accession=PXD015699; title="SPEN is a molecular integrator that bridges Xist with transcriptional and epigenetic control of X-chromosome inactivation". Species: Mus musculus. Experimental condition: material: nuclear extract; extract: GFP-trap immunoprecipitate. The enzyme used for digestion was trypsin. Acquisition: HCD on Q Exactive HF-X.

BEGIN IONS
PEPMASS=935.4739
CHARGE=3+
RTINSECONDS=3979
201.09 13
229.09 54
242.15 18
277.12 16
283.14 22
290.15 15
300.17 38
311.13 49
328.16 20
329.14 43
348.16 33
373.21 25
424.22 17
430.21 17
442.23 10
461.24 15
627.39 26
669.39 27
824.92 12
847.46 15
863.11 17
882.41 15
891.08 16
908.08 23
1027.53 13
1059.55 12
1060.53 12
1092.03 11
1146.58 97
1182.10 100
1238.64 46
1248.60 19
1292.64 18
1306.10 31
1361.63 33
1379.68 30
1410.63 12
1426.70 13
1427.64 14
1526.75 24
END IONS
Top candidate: EAQLASSQEIVRSYEDELEPLKNR
ID confidence: good
PTMs: none; Intensity explained: 43%; Bonds covered: 7 of 23; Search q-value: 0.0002; Protein match: DNA repair protein RAD50 (Rad50, P70388); Location: 231-254; Neutral mass: 2803.400 Da; Order taken from the database: E1-A2, Q8-V11, R12-E19, P20-R24
Peak identities: 627.39 y5, 824.92 y13++, 1059.55 y17++, 1146.58 y19++, 1182.10 y20++, 1238.64 y21++, 201.09 b2, 329.14 b3, 442.23 b4, 311.13 b3-H2O, 424.22 b4-H2O, 242.15 QL internal